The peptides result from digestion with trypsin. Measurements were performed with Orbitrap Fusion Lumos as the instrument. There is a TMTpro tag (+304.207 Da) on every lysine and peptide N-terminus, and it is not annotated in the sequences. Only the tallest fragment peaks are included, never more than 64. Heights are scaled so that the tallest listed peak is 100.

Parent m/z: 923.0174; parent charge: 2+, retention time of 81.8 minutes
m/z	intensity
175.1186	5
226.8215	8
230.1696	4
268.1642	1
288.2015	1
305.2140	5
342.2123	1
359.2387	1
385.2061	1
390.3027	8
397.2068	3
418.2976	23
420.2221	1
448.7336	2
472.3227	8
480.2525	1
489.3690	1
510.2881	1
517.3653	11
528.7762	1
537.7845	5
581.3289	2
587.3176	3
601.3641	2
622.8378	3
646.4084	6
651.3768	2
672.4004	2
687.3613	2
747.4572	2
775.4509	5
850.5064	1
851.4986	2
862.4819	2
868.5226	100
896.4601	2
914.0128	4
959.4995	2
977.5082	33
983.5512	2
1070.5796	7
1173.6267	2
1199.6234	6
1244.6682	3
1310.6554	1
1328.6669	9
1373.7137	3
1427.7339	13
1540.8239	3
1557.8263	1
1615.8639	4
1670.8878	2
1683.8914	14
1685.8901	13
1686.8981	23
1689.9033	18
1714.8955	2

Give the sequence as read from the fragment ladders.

The precursor appears at m/z 923.0174 with charge 2+; its neutral mass is 1844.020 Da.

y ladder, read from the C-terminal end, beginning with water plus a proton (19.018):
y1 175.1186: +156.1008 = R
y2 288.2015: +113.0829 = L/I
y3 359.2387: +71.0372 = A
y4 472.3227: +113.0840 = L/I
y5 601.3641: +129.0414 = E
y6 672.4004: +71.0363 = A
y8 868.5226: +196.1222 = a gap consistent with P + V
y9 983.5512: +115.0286 = D
y10 1070.5796: +87.0284 = S
y11 1199.6234: +129.0438 = E
y12 1328.6669: +129.0435 = E
y13 1427.7339: +99.0670 = V
Subtracting the last y ion from MH+: 417.29 = L/I with the terminal +304.21

b series from the N-terminal end, starting value H+ (1.007):
b1 418.2976: +417.2903 = L/I with the terminal +304.21
b2 517.3653: +99.0677 = V
b3 646.4084: +129.0431 = E
b4 775.4509: +129.0425 = E
b5 862.4819: +87.0310 = S
b6 977.5082: +115.0263 = D
b8 1173.6267: +196.1185 = a gap consistent with P + V
b9 1244.6682: +71.0415 = A
b10 1373.7137: +129.0455 = E
b12 1557.8263: +184.1126 = a gap consistent with A + L/I
Difference between MH+ less water and the last b ion: 269.19 = a gap consistent with L/I + R

What the steps support is LVEESD{196.1185}AELALR; they leave the rest open. Each L may be isoleucine.

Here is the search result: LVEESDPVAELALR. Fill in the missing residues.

196.1185 Da is PV, whose residues add up to 196.121.
Calculated mass 1844.022 Da; observed 1844.020 Da.

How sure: 99%
Assignments: 175.1186 [y1], 288.2015 [y2], 359.2387 [y3], 472.3227 [y4], 601.3641 [y5], 672.4004 [y6], 868.5226 [y8], 983.5512 [y9], 1070.5796 [y10], 1199.6234 [y11], 1328.6669 [y12], 1427.7339 [y13], 418.2976 [b1], 517.3653 [b2], 646.4084 [b3], 775.4509 [b4], 862.4819 [b5], 977.5082 [b6], 1173.6267 [b8], 1244.6682 [b9], 1373.7137 [b10], 1557.8263 [b12], 342.2123 [y3-NH3], 850.5064 [y8-H2O], 851.4986 [y8-NH3], 1310.6554 [y12-H2O], 959.4995 [b6-H2O], 390.3027 [a1], 489.3690 [a2], 747.4572 [a4], 914.0128 [parent-H2O 2+], 268.1642 [int PVA], 385.2061 [int AELA], 397.2068 [int PVAE], 510.2881 [int PVAEL], 581.3289 [int PVAELA], 305.2140 [tag ion]